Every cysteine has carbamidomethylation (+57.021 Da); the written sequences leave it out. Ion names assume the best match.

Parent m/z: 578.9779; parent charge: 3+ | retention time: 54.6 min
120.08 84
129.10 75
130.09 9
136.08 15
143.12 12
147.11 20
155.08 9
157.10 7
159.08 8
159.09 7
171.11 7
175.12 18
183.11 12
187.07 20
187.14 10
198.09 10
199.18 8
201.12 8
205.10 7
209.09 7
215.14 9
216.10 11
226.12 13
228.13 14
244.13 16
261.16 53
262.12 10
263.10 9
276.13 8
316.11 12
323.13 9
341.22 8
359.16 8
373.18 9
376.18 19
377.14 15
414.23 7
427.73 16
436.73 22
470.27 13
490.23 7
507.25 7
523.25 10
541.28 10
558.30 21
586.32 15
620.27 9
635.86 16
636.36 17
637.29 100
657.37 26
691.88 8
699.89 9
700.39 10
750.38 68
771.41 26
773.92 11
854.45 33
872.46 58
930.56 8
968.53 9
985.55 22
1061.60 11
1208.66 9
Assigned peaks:
y(1)+: 147.11
y(2)+: 261.16
y(3)+: 376.18
y(4)+: 523.25
y(6)+: 637.29
y(7)+: 750.38
b(5)+: 558.30
b(6)+: 657.37
b(7)+: 771.41
b(8)+: 872.46
b(8)++: 436.73
b(9)+: 985.55
y(1)-H2O+: 129.10
y(1)-NH3+: 130.09
y(2)-NH3+: 244.13
y(3)-NH3+: 359.16
y(6)-NH3+: 620.27
b(5)-NH3+: 541.28
b(8)-H2O+: 854.45
b(8)-H2O++: 427.73
b(9)-NH3+: 968.53
internal-LG-CO: 143.12
internal-GP: 155.08
internal-LG: 171.11
internal-TL-CO: 187.14
internal-NT-H2O: 198.09
internal-GF: 205.10
internal-TL: 215.14
internal-NT: 216.10
internal-QV: 228.13
internal-GGF: 262.12
internal-FD: 263.10
internal-FQ: 276.13
internal-LLGG: 341.22
internal-PFQ: 373.18
internal-FDN: 377.14
immonium F: 120.08
Suggested sequence: KGPFQVNTLLGGFDNK [secure]
PTMs: none; Elemental formula: C79H123N21O23; Precursor mass error: +1.0 ppm; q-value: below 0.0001; Precursor neutral mass: 1733.912 Da

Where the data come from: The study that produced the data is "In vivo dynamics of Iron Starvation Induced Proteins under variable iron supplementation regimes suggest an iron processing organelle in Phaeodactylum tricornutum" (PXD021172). organism=Phaeodactylum tricornutum. Experimental condition: material: cells. Protein cleavage by trypsin. The instrument in this experiment was Q Exactive Plus.